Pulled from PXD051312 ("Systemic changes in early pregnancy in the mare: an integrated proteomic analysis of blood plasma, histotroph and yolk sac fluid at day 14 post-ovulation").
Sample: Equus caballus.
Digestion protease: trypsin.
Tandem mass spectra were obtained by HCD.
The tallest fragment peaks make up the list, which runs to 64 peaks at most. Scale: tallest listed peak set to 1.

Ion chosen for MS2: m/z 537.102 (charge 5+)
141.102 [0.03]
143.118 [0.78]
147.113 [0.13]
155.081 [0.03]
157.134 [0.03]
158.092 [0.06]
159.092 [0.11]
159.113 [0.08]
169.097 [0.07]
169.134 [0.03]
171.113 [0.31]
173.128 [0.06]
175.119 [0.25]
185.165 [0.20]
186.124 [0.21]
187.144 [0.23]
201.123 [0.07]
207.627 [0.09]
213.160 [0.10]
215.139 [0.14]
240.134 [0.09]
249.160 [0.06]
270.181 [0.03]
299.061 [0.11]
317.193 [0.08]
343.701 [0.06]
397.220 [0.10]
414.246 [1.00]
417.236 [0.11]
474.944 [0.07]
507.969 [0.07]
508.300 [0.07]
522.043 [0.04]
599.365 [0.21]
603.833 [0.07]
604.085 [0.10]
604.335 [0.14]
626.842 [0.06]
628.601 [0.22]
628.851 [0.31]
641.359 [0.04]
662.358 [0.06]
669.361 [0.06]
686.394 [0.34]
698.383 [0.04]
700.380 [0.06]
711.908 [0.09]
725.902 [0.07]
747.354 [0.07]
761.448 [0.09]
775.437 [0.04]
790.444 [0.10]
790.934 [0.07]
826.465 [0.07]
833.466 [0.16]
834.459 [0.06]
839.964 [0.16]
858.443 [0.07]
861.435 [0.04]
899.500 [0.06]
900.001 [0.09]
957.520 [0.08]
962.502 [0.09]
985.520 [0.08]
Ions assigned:
175.119  y(1)
317.193  y(3)
414.246  y(4)
207.627  y(4)^2+
599.365  y(6)
686.394  y(7)
343.701  y(7)^2+
833.466  y(8)
417.236  y(8)^2+
962.502  y(9)
171.113  b(2)
270.181  b(3)
158.092  y(1)-NH3
397.220  y(4)-NH3
143.118  a(2)
141.102  int. PA-CO
169.097  int. PA
185.165  int. VI-CO
186.124  int. GK
213.160  int. VI
240.134  int. PAA
Candidates, best first:
* AVVIVDDRGRPSGKGIVEFSGKPAAR (fairly high, 90%)
Matched intensity: 54%
Bonds covered: 9 of 25
From protein: Non-POU domain-containing octamer-binding protein (NONO, F6UBF6)
Position in protein: 176-201
Residues whose order the peaks leave open: A1-V2, I4-V17, G21-K22